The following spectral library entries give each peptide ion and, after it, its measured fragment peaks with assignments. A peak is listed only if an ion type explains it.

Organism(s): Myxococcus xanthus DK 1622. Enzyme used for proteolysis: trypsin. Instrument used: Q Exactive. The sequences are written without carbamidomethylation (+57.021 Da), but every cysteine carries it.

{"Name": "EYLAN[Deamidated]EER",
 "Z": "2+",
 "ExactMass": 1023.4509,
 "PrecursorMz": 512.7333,
 "mz": [84.045, 86.097, 102.055, 112.087, 136.076, 157.134, 158.093, 159.076, 175.119, 185.129, 187.071, 245.076, 265.118, 275.102, 287.136, 293.113, 304.161, 388.189, 433.204, 531.206, 548.232, 601.254, 619.265, 732.354],
 "y": [7, 100, 7, 4, 17, 11, 3, 1, 25, 8, 1, 1, 43, 6, 3, 16, 17, 6, 21, 4, 32, 1, 36, 16],
 "label": ["E-H2O immonium", "L/I immonium", "a1", "R-NH3 immonium", "Y immonium", "internal LA-CO", "y1-NH3", "internal AN[Deamidated]-CO", "y1", "internal LA", "internal AN[Deamidated]", "internal N[Deamidated]E", "a2", "b2-H2O", "y2-NH3", "b2", "y2", "b3-H2O", "y3", "y4-NH3", "y4", "y5-H2O", "y5", "y6"]}
ID confidence: confident

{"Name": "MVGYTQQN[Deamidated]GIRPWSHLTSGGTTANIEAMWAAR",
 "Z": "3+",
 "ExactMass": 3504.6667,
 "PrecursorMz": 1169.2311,
 "mz": [288.138, 338.183, 705.351, 834.392, 878.915, 923.390, 935.456, 943.945, 985.978, 1061.530, 1076.466, 1129.036, 1132.555, 1163.232, 1207.082, 1233.605, 1249.606, 1292.155, 1334.647, 1349.665, 1391.669, 1413.685, 1448.698, 1528.246, 1535.726, 1636.785, 1749.847, 1886.885],
 "y": [18, 11, 13, 16, 17, 16, 20, 31, 9, 19, 55, 7, 15, 9, 9, 15, 11, 42, 9, 21, 15, 10, 24, 10, 28, 38, 12, 100],
 "label": ["b3", "internal SHL", "y6", "y7", "b15^2+", "b8", "b16^2+", "y18^2+", "b17^2+", "y9", "b10-NH3", "y21^2+", "y10", "p-H2O^3+", "y22^2+", "y11", "b11", "y24^2+", "y12", "y25^2+", "y13", "y26^2+", "y14", "y28^2+", "y15", "y16", "y17", "y18"]}
ID confidence: confident